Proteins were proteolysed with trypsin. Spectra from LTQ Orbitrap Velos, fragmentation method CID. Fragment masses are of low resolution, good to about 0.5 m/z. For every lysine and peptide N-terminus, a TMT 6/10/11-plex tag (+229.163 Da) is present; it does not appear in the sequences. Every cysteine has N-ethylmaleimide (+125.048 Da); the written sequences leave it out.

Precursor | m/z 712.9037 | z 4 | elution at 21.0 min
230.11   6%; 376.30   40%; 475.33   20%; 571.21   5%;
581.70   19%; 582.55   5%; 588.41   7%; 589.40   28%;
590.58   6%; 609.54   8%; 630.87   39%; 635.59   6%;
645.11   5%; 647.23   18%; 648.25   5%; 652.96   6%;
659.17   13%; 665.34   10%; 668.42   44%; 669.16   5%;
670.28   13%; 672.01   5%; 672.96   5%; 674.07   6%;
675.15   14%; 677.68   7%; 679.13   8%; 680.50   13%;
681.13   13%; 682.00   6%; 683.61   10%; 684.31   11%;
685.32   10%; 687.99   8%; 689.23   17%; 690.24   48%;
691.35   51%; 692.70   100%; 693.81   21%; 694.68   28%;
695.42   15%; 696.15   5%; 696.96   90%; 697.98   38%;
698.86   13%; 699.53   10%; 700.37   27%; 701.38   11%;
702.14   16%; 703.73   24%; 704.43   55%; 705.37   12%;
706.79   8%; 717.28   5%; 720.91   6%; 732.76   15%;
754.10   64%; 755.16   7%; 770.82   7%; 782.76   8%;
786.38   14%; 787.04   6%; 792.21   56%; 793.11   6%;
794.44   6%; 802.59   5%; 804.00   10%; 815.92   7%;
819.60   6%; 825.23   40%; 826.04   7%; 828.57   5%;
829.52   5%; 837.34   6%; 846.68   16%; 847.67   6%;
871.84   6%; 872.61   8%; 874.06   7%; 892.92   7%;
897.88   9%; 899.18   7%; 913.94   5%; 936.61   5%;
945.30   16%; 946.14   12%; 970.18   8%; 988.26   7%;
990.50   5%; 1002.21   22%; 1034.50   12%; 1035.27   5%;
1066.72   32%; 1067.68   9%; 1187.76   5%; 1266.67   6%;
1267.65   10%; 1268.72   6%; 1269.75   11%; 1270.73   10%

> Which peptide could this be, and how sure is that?
* SKPVTSRPQSSEM[Oxidation]LEQNVK | secure, 99%

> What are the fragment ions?
376.30  y1
475.33  y2
589.40  y3
590.58  y3+i
630.87  b13(3+)
668.42  b14(3+)
699.53  y4-H2O
700.37  y4-NH3
701.38  y4-NH3+i
754.10  b16(3+)
792.21  b17(3+)
825.23  b18(3+)
828.57  y5-H2O
846.68  y5
847.67  y5+i
1002.21  b14(2+)
1066.72  b15(2+)
1187.76  b17(2+)
1266.67  y18(2+)

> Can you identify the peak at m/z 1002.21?
m/z 1002.21 represents b14(2+), namely the first 14 residues (SKPVTSRPQSSEML), charge 2+.

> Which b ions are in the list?
b13, b14, b15, b16, b17 and b18.

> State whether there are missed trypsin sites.
None.